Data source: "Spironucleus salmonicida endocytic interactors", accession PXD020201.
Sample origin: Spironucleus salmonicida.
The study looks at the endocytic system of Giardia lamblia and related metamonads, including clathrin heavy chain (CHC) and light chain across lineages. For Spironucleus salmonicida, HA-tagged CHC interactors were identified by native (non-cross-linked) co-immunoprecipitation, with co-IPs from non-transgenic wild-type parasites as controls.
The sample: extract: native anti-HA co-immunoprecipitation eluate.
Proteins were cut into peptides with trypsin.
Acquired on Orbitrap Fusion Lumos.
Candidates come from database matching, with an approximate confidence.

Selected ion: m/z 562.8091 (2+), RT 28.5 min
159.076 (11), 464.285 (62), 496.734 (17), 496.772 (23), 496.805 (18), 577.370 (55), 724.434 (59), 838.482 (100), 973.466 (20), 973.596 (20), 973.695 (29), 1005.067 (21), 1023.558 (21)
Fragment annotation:
838.482  y7
464.285  y4
724.434  y6
577.370  y5
1023.558  y9
159.076  b2
Best candidate: TGQNFIFAVK [near certain]
Formula: C53H81N13O14
Calculated mass: 1123.6026 Da
Precursor mass error: +0.9 ppm
Bond coverage: 6 of 9
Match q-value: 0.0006
Stretches of unproven order: F7-K10